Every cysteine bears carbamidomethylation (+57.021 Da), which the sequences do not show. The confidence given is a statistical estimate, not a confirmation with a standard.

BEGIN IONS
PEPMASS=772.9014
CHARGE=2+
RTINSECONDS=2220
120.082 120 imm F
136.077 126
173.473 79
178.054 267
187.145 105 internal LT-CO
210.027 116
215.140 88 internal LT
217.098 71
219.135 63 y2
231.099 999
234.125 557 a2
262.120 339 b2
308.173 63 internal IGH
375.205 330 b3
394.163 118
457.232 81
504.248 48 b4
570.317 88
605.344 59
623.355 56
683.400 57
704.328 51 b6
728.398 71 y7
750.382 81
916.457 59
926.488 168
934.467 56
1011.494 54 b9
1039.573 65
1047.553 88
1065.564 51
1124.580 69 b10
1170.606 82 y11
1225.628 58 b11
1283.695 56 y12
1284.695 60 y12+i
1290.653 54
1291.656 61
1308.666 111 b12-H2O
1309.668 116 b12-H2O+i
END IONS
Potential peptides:
* NFLEEAIGHLTTIS [0.99]
Mods: none | Elemental formula: C69H109N17O23 | Calculated monoisotopic mass: 1543.7882 Da | Precursor mass error: +0.0 ppm | Matched intensity: 47% | Source protein: Large ribosomal subunit protein uL5 (rplE, Q1Q145) | Position in protein: 56-69 | Measured neutral mass: 1543.788 Da | Specificity: one end was not made by the enzyme

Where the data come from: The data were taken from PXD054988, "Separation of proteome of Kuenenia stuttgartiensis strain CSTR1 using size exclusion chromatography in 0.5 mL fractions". Organism: Candidatus Kuenenia stuttgartensis. Sample details: run type: fraction series; strain: CSTR1; material: cell extract; extract: size exclusion fraction F3 (0.5 mL); fraction: F3. For digestion, trypsin was used. Which instrument and fragmentation? Orbitrap Fusion and HCD.